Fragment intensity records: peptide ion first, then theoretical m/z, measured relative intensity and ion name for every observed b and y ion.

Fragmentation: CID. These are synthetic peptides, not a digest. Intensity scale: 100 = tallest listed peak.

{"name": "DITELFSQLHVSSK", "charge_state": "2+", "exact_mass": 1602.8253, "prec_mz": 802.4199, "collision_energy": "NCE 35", "peaks": [[229.118, 2, "b2"], [234.145, 3, "y2"], [321.177, 29, "y3"], [330.166, 8, "b3"], [399.727, 2, "y7++"], [420.245, 24, "y4"], [443.243, 3, "y8++"], [459.209, 18, "b4"], [516.777, 5, "y9++"], [557.304, 50, "y5"], [572.293, 19, "b5"], [573.319, 12, "y10++"], [592.801, 3, "b10++"], [637.841, 13, "y11++"], [642.335, 4, "b11++"], [670.388, 37, "y6"], [685.851, 6, "b12++"], [688.364, 52, "y12++"], [719.361, 15, "b6"], [729.367, 5, "b13++"], [744.906, 22, "y13++"], [806.393, 2, "b7"], [885.479, 85, "y8"], [934.452, 8, "b8"], [1032.547, 100, "y9"], [1047.536, 18, "b9"], [1145.631, 35, "y10"], [1184.595, 25, "b10"], [1274.674, 10, "y11"], [1283.663, 41, "b11"], [1370.695, 10, "b12"], [1375.722, 7, "y12"], [1457.727, 5, "b13"]]}

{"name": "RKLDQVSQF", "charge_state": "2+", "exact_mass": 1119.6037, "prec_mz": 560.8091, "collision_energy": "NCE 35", "peaks": [[166.086, 17, "y1"], [294.145, 12, "y2"], [381.177, 17, "y3"], [398.287, 8, "b3"], [478.270, 100, "b8++"], [480.245, 8, "y4"], [482.759, 4, "y8++"], [513.314, 54, "b4"], [608.304, 12, "y5"], [641.373, 12, "b5"], [723.331, 8, "y6"], [740.441, 67, "b6"], [827.473, 38, "b7"], [955.532, 21, "b8"]]}

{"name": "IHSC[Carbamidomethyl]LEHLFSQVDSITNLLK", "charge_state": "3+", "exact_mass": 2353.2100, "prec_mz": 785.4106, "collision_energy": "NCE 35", "peaks": [[251.150, 8, "b2"], [260.197, 1, "y2"], [373.281, 3, "y3"], [439.203, 11, "b7++"], [487.324, 11, "y4"], [495.745, 18, "b8++"], [498.213, 4, "b4"], [565.824, 1, "y10++"], [569.279, 21, "b9++"], [588.372, 15, "y5"], [609.340, 4, "y11++"], [611.297, 6, "b5"], [612.795, 11, "b10++"], [676.824, 21, "b11++"], [682.875, 3, "y12++"], [701.456, 10, "y6"], [726.359, 62, "b12++"], [739.417, 6, "y13++"], [740.340, 17, "b6"], [788.488, 3, "y7"], [807.946, 3, "y14++"], [827.388, 6, "b14++"], [872.467, 7, "y15++"], [877.398, 8, "b7"], [883.930, 6, "b15++"], [903.515, 56, "y8"], [929.009, 4, "y16++"], [934.454, 7, "b16++"], [990.483, 6, "b8"], [991.475, 7, "b17++"], [1002.583, 27, "y9"], [1009.025, 14, "y17++"], [1048.017, 20, "b18++"], [1052.541, 100, "y18++"], [1104.560, 24, "b19++"], [1121.070, 3, "y19++"], [1130.642, 7, "y10"], [1137.551, 7, "b9"], [1217.674, 20, "y11"], [1224.583, 4, "b10"], [1364.742, 10, "y12"]]}

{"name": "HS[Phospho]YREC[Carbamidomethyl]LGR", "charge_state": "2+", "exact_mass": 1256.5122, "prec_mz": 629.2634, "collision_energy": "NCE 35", "peaks": [[232.140, 3, "y2"], [305.065, 16, "b2"], [312.618, 1, "b4++"], [345.224, 3, "y3"], [395.703, 4, "y6++"], [457.155, 3, "b6++"], [468.128, 3, "b3"], [477.235, 99, "y7++"], [505.255, 50, "y4"], [513.697, 5, "b7++"], [542.208, 3, "b8++"], [560.734, 100, "y8++"], [634.298, 8, "y5"], [753.272, 10, "b5"], [790.399, 7, "y6"], [913.302, 2, "b6"], [953.462, 21, "y7"], [1026.386, 2, "b7"], [1083.408, 3, "b8"], [1120.461, 2, "y8"]]}

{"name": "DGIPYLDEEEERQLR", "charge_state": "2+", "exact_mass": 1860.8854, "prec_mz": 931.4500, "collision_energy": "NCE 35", "peaks": [[416.262, 3, "y3"], [480.249, 1, "y7++"], [544.770, 8, "y8++"], [572.363, 4, "y4"], [659.340, 1, "b6"], [701.405, 4, "y5"], [788.884, 13, "y12++"], [830.448, 3, "y6"], [845.426, 3, "y13++"], [873.936, 100, "y14++"], [959.490, 2, "y7"], [1088.533, 6, "y8"], [1203.560, 1, "y9"], [1687.781, 2, "b14"]]}

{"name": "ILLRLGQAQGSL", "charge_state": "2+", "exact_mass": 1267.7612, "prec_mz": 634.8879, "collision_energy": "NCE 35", "peaks": [[219.134, 3, "y2"], [227.175, 7, "b2"], [276.155, 6, "y3"], [340.259, 3, "b3"], [397.766, 3, "b7++"], [404.214, 12, "y4"], [433.285, 3, "b8++"], [465.262, 3, "y9++"], [475.251, 16, "y5"], [496.361, 25, "b4"], [497.314, 21, "b9++"], [521.804, 22, "y10++"], [525.825, 21, "b10++"], [569.341, 100, "b11++"], [578.346, 22, "y11++"], [603.310, 21, "y6"], [609.445, 31, "b5"], [660.331, 12, "y7"], [666.466, 14, "b6"], [773.415, 18, "y8"], [794.525, 37, "b7"], [865.562, 32, "b8"], [929.516, 13, "y9"], [993.620, 42, "b9"], [1042.600, 19, "y10"], [1050.642, 8, "b10"], [1137.674, 5, "b11"], [1155.684, 2, "y11"]]}

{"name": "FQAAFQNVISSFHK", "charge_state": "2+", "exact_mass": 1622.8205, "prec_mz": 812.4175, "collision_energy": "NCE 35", "peaks": [[276.134, 33, "b2"], [284.172, 9, "y2"], [347.171, 33, "b3"], [409.232, 3, "y7++"], [418.208, 16, "b4"], [431.240, 12, "y3"], [466.253, 1, "y8++"], [518.272, 30, "y4"], [530.283, 4, "y9++"], [565.277, 16, "b5"], [603.817, 5, "y10++"], [605.304, 96, "y5"], [639.336, 11, "y11++"], [674.854, 96, "y12++"], [693.336, 15, "b6"], [718.388, 78, "y6"], [738.883, 11, "y13++"], [739.365, 20, "b13++"], [817.457, 7, "y7"], [906.447, 21, "b8"], [931.500, 73, "y8"], [1019.531, 28, "b9"], [1059.558, 71, "y9"], [1106.563, 9, "b10"], [1193.595, 3, "b11"], [1206.627, 100, "y10"], [1277.664, 48, "y11"], [1340.663, 3, "b12"], [1348.701, 77, "y12"], [1476.759, 1, "y13"], [1477.722, 9, "b13"]]}

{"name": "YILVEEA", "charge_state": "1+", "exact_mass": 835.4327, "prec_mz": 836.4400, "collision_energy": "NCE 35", "peaks": [[277.155, 9, "b2"], [390.239, 19, "b3"], [447.209, 15, "y4"], [489.307, 26, "b4"], [560.293, 18, "y5"], [618.350, 48, "b5"], [747.392, 100, "b6"]]}

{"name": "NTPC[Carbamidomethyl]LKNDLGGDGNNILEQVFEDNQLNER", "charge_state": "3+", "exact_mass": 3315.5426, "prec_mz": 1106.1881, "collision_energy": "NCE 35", "peaks": [[418.204, 11, "y3"], [472.219, 3, "b8++"], [473.181, 1, "b4"], [531.289, 12, "y4"], [582.768, 3, "y9++"], [586.265, 3, "b5"], [632.302, 3, "y10++"], [643.296, 1, "b12++"], [659.347, 8, "y5"], [696.331, 4, "y11++"], [714.360, 3, "b6"], [728.828, 3, "b14++"], [760.852, 4, "y12++"], [773.390, 23, "y6"], [785.849, 5, "b15++"], [817.394, 5, "y13++"], [828.403, 4, "b7"], [842.391, 20, "b16++"], [888.417, 35, "y7"], [898.933, 12, "b17++"], [930.958, 4, "y15++"], [943.430, 12, "b8"], [963.455, 15, "b18++"], [1016.490, 23, "y17++"], [1017.460, 53, "y8"], [1027.484, 19, "b19++"], [1056.514, 20, "b9"], [1074.004, 15, "y18++"], [1077.018, 52, "b20++"], [1113.536, 3, "b10"], [1131.025, 9, "y20++"], [1150.552, 20, "b21++"], [1164.528, 100, "y9"], [1170.557, 3, "b11"], [1187.567, 12, "y21++"], [1215.074, 17, "b22++"], [1245.081, 5, "y22++"], [1263.596, 36, "y10"], [1272.587, 12, "b23++"], [1285.584, 17, "b12"], [1302.102, 11, "y23++"], [1329.609, 11, "b24++"], [1342.606, 4, "b13"], [1366.150, 8, "y24++"], [1391.655, 21, "y11"], [1393.638, 23, "b25++"], [1422.692, 7, "y25++"], [1450.180, 7, "b26++"], [1456.649, 8, "b14"], [1502.707, 4, "y26++"], [1507.201, 3, "b27++"], [1520.698, 24, "y12"], [1551.233, 39, "y27++"], [1570.691, 4, "b15"], [1571.723, 12, "b28++"], [1601.757, 1, "y28++"], [1633.782, 20, "y13"], [1683.776, 5, "b16"], [1746.866, 3, "y14"], [1796.860, 4, "b17"], [1925.902, 1, "b18"]]}

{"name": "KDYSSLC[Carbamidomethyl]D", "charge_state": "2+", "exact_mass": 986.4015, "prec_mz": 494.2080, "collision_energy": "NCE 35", "peaks": [[244.129, 4, "b2"], [294.075, 72, "y2"], [347.674, 12, "b6++"], [407.193, 29, "b3"], [427.689, 76, "b7++"], [581.257, 28, "b5"], [694.341, 100, "b6"], [744.287, 6, "y6"], [854.371, 87, "b7"], [859.314, 2, "y7"]]}

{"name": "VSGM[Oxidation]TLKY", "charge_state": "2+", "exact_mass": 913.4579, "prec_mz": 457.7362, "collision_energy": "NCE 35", "peaks": [[182.081, 58, "y1"], [187.108, 27, "b2"], [310.176, 39, "y2"], [364.686, 5, "y6++"], [367.199, 10, "b7++"], [391.165, 9, "b4"], [408.202, 10, "y7++"], [423.260, 9, "y3"], [492.212, 3, "b5"], [524.308, 16, "y4"], [605.296, 46, "b6"], [671.343, 5, "y5"], [728.365, 100, "y6"], [733.391, 74, "b7"], [815.397, 64, "y7"]]}

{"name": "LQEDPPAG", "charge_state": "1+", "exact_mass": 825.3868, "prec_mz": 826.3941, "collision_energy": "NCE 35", "peaks": [[244.129, 4, "y3"], [341.182, 100, "y4"], [456.209, 11, "y5"], [486.219, 1, "b4"], [583.272, 9, "b5"], [585.251, 5, "y6"], [680.325, 3, "b6"], [751.362, 55, "b7"]]}